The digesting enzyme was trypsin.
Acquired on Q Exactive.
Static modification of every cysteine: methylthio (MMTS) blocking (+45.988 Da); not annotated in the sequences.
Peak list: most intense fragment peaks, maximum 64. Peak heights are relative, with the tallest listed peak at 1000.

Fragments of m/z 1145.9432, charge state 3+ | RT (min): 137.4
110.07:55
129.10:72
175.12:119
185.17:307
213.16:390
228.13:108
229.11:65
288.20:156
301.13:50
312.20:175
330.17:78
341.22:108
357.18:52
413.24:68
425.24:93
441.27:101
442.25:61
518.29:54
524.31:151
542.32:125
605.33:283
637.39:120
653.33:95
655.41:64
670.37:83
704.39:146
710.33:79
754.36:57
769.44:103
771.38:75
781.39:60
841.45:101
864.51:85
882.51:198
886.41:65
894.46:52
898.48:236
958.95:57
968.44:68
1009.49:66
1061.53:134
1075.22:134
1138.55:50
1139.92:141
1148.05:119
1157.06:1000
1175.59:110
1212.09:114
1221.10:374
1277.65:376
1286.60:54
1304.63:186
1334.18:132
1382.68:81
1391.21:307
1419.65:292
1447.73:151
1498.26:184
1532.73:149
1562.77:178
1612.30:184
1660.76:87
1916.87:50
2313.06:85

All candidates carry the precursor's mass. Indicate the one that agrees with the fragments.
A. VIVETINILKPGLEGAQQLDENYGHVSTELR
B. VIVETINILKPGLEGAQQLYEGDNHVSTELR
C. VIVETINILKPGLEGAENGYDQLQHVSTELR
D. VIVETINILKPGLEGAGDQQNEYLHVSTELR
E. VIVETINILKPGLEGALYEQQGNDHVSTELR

Option A. In terms of matched b and y ions, the counts are 28 for A, 24 for B, 20 for C, 20 for D and 20 for E.

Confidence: 99%
Annotation: 110.07: H immonium | 175.12: y1 | 185.17: a2 | 213.16: b2 | 228.13: internal IN | 288.20: y2 | 330.17: internal VET | 341.22: internal INI | 357.18: internal QLD | 441.27: b4 | 518.29: y4 | 524.31: b5-H2O | 542.32: b5 | 605.33: y5 | 637.39: b6-H2O | 655.41: b6 | 704.39: y6 | 710.33: y12(2+) | 769.44: b7 | 841.45: y7 | 864.51: b8-H2O | 886.41: y15-NH3(2+) | 898.48: y8 | 958.95: y17(2+) | 1061.53: y9 | 1075.22: y29(3+) | 1139.92: precursor-H2O(3+) | 1148.05: y21-H2O(2+) | 1157.06: y21(2+) | 1175.59: y10 | 1212.09: y22-H2O(2+) | 1221.10: y22(2+) | 1277.65: y23(2+) | 1286.60: y11-H2O | 1304.63: y11 | 1334.18: y24(2+) | 1382.68: y25-NH3(2+) | 1391.21: y25(2+) | 1419.65: y12 | 1447.73: y26(2+) | 1498.26: y27(2+) | 1532.73: y13 | 1562.77: y28(2+) | 1660.76: y14